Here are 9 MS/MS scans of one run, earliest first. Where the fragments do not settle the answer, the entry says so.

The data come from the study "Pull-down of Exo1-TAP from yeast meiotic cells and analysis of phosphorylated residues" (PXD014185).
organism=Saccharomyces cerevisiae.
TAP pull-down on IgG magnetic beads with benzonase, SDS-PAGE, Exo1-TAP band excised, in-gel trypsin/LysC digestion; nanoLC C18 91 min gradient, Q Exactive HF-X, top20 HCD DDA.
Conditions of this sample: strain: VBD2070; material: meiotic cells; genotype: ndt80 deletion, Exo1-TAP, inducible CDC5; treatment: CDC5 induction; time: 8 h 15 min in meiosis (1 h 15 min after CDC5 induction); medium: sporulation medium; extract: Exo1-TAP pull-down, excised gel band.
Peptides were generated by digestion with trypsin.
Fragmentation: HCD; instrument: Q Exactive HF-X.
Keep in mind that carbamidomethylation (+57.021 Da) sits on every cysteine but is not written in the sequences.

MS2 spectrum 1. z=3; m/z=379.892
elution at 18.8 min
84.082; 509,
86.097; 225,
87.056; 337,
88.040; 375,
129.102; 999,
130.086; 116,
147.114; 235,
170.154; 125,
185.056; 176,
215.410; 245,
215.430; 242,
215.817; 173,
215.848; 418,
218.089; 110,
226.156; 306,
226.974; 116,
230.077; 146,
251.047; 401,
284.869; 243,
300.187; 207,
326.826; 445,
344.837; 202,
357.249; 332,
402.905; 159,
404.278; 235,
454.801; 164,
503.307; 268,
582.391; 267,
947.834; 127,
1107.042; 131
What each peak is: y_1 at 147.114, y_3 at 357.249, y_5 at 582.391, y_7^2+ at 404.278, y_8^2+ at 454.801, b_2 at 230.077, y_1-H2O at 129.102, y_1-NH3 at 130.086, y_9-H2O^2+ at 503.307, a_1 at 87.056, immonium K-NH3 at 84.082, immonium L/I at 86.097, immonium D at 88.040
Proposed sequence: NDTPKPKPLK, 0.99
Calculated mass: 1136.6554 Da; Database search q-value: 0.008; Protein's organism: Saccharomyces cerevisiae; Neutral mass: 1136.654 Da; Order taken from the database: N1-D2, P4-K5, P6-K7, P8-L9

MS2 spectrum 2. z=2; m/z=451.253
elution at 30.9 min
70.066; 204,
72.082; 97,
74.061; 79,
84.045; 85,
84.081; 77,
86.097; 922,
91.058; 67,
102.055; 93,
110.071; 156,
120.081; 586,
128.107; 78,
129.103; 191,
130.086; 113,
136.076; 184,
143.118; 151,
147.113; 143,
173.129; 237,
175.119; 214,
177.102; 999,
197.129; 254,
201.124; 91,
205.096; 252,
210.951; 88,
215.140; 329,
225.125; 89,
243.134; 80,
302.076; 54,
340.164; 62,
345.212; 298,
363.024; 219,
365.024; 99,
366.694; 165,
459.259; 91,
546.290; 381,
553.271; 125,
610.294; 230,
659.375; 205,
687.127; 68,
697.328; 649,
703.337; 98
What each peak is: y_1 at 147.113, y_3 at 345.212, y_4 at 459.259, y_5 at 546.290, y_6 at 659.375, b_2 at 243.134, y_1-H2O at 129.103, y_1-NH3 at 130.086, b_2-H2O at 225.125, a_1 at 102.055, a_2 at 215.140, immonium P at 70.066, immonium T at 74.061, immonium E-H2O at 84.045, immonium K-NH3 at 84.081, immonium L/I at 86.097
Proposed sequence: ELLSNPTK, 0.95
Calculated mass: 900.4916 Da; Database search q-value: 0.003; Protein's organism: Saccharomyces cerevisiae; Neutral mass: 900.491 Da; Order taken from the database: E1-L2, P6-T7

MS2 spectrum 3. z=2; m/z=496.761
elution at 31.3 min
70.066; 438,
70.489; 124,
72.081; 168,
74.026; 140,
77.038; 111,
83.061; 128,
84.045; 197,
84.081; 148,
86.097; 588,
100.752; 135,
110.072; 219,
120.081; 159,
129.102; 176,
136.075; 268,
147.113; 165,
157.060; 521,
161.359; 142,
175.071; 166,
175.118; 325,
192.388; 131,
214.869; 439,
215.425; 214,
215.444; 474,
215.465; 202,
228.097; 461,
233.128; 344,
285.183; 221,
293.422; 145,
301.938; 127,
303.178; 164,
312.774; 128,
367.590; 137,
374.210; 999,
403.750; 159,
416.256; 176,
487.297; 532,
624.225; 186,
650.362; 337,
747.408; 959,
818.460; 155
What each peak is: y_1 at 175.118, y_2 at 303.178, y_3 at 416.256, y_4 at 487.297, y_5 at 650.362, y_6 at 747.408, y_6^2+ at 374.210, y_7 at 818.460, b_2 at 175.071, b_2-H2O at 157.060, b_3-H2O at 228.097, immonium P at 70.066, immonium Q-NH3 at 84.045, immonium L/I at 86.097, immonium Y at 136.075
Proposed sequence: SSAPYALQR, 0.99
Calculated mass: 991.5087 Da; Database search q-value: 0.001; Protein's organism: Saccharomyces cerevisiae; Neutral mass: 991.507 Da; Order taken from the database: none

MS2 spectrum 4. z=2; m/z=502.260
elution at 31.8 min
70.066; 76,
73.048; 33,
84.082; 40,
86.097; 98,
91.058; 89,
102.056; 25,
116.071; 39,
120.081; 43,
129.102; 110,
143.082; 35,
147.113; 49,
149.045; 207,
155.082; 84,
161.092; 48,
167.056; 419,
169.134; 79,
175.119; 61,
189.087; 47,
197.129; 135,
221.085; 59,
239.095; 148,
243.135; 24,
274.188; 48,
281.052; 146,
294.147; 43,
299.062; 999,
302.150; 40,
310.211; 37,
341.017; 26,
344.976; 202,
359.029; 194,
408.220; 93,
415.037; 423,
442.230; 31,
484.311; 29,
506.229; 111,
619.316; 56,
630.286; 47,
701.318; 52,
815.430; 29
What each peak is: y_1 at 147.113, y_2 at 294.147, y_4 at 506.229, y_5 at 619.316, y_7 at 815.430, y_7^2+ at 408.220, b_2 at 189.087, y_1-H2O at 129.102, y_4-CH4SO at 442.230, a_2 at 161.092, immonium P at 70.066, immonium K-NH3 at 84.082, immonium L/I at 86.097
Proposed sequence: STPVIPDM(ox)K, 0.90
Calculated mass: 1002.5056 Da; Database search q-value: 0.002; Protein's organism: Saccharomyces cerevisiae; Neutral mass: 1002.505 Da; Order taken from the database: S1-T2, P3-V4, P6-D7

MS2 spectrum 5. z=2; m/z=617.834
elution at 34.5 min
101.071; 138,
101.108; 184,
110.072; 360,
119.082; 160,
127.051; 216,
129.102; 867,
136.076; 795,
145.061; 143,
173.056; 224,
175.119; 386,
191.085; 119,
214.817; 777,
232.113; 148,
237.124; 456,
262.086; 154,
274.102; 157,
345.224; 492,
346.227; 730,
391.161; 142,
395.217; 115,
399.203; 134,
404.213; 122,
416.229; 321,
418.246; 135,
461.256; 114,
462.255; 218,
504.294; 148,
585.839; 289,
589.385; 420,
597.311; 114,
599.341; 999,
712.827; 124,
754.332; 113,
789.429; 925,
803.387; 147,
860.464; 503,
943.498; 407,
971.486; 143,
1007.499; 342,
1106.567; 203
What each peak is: y_1 at 175.119, y_4 at 416.229, y_7 at 789.429, y_7^2+ at 395.217, y_8 at 860.464, y_9 at 1007.499, y_10 at 1106.567, y_4-NH3 at 399.203, y_9-CH4SO at 943.498, a_1 at 101.108, prec-CH4SO^2+ at 585.839, immonium Y at 136.076
Proposed sequence: KVM(ox)APYLPGSR, 0.99
Calculated mass: 1233.6540 Da; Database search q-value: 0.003; Protein's organism: Saccharomyces cerevisiae; Neutral mass: 1233.653 Da; Order taken from the database: P5-L7, P8-S10

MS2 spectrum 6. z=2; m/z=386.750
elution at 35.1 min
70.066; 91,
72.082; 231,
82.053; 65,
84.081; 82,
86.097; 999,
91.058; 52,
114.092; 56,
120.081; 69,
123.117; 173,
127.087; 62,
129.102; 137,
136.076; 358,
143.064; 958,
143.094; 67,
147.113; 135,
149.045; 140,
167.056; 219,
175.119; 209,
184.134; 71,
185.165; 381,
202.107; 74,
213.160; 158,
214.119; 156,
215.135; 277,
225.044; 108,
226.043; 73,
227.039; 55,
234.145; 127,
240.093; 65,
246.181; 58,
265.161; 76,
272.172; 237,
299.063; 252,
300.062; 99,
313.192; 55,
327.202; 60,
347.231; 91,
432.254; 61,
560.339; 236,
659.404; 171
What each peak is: y_1 at 147.113, y_2 at 234.145, y_3 at 347.231, y_5 at 560.339, y_6 at 659.404, b_2 at 213.160, b_3 at 327.202, y_1-H2O at 129.102, y_4-NH3^2+ at 215.135, a_2 at 185.165, internal VN at 214.119, immonium V at 72.082, immonium K-NH3 at 84.081, immonium L/I at 86.097
Proposed sequence: IVNVLSK, 0.90
Calculated mass: 771.4854 Da; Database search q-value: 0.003; Protein's organism: Saccharomyces cerevisiae; Neutral mass: 771.485 Da; Order taken from the database: none

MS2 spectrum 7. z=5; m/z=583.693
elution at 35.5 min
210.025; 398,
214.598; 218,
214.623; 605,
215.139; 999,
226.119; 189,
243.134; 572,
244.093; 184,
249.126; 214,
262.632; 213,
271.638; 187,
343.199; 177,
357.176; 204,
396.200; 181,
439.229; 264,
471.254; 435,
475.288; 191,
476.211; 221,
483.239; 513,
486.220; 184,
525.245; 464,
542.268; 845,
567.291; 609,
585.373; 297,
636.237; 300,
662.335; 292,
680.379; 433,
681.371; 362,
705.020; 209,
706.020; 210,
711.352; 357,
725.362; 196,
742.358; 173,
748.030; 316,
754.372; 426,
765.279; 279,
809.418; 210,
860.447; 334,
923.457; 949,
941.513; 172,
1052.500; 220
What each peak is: y_4 at 475.288, b_4 at 542.268, b_4^2+ at 271.638, b_23^3+ at 923.457, y_12-NH3^2+ at 725.362, b_3-NH3 at 396.200, b_4-NH3 at 525.245, b_4-H2O^2+ at 262.632, internal QIT at 343.199, internal QLD at 357.176, internal QQIT at 471.254
Proposed sequence: QRQELEEQAHQAQLDHEQQITQVK, 0.60; or none of these, 0.40
Neutral mass: 2913.429 Da

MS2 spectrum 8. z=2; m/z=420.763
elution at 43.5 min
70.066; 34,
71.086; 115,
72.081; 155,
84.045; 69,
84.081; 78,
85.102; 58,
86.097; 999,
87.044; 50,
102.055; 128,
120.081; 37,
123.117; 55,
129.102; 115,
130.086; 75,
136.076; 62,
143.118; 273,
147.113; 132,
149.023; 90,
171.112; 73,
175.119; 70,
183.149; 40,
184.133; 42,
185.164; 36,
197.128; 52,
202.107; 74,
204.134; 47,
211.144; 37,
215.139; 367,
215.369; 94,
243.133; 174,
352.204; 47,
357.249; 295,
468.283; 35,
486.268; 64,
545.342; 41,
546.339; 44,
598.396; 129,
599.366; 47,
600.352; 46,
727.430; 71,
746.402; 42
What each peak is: y_1 at 147.113, y_3 at 357.249, y_5 at 598.396, y_6 at 727.430, b_2 at 243.133, y_1-H2O at 129.102, y_1-NH3 at 130.086, y_4-NH3 at 468.283, a_2 at 215.139, internal PI-CO at 183.149, internal PI at 211.144, immonium P at 70.066, immonium E-H2O at 84.045, immonium K-NH3 at 84.081, immonium L/I at 86.097, immonium E at 102.055
Proposed sequence: LELQPIK, 0.65; or none of these, 0.35
Neutral mass: 839.511 Da

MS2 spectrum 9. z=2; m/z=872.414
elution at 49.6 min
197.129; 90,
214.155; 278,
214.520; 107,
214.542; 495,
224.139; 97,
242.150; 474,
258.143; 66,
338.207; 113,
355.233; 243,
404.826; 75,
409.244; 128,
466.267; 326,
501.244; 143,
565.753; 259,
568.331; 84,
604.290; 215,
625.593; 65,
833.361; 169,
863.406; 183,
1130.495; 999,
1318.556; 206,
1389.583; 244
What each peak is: y_6 at 604.290, y_9 at 833.361, y_12 at 1130.495, y_12^2+ at 565.753, y_14 at 1318.556, y_15 at 1389.583, b_2 at 242.150, b_3 at 355.233, y_2-H2O at 258.143, b_2-H2O at 224.139, b_3-NH3 at 338.207, b_4-NH3 at 409.244, b_5-NH3 at 466.267, a_2 at 214.155, prec-H2O^2+ at 863.406
Proposed sequence: QLIAGMPAEGGDGEAAEK, 0.90
Calculated mass: 1742.8145 Da; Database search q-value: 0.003; Protein's organism: Saccharomyces cerevisiae; Neutral mass: 1742.813 Da; Order taken from the database: Q1-L2, G5-M6, P7-E9, G10-D12, G13-K18